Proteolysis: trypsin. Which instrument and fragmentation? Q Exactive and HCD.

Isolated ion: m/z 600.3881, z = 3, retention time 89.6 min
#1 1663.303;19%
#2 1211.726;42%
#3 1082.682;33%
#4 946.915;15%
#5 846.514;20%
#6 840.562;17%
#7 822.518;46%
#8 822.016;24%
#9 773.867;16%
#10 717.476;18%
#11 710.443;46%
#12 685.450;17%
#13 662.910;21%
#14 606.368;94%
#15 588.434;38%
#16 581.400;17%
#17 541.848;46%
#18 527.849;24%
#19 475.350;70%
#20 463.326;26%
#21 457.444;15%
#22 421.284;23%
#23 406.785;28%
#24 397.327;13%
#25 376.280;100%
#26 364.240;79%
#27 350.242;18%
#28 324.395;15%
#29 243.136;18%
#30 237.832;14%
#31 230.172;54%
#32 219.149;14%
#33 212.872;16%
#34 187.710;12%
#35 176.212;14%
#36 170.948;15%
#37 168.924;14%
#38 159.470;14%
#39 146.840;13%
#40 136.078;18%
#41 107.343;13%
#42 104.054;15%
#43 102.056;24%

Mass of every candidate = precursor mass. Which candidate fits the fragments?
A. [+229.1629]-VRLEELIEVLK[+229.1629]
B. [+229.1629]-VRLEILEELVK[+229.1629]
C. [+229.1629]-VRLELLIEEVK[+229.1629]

Option B: [+229.1629]-VRLEILEELVK[+229.1629]. In terms of matched b and y ions, the counts are 8 for A, 12 for B and 6 for C.

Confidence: 90%
Marked peaks: y1 (376.28) | y2 (475.35) | y3 (588.43) | y4 (717.48) | y5 (846.51) | b4²⁺ (364.24) | b5 (840.56) | b7 (1082.68) | b7²⁺ (541.85) | b8 (1211.73) | b8²⁺ (606.37) | b9²⁺ (662.91) | y4-H2O²⁺ (350.24) | y7-H2O²⁺ (527.85) | b3-NH3 (581.40) | b4-NH3 (710.44) | LE internal (243.14) | imm(E) (102.06) | cleaved tag (230.17)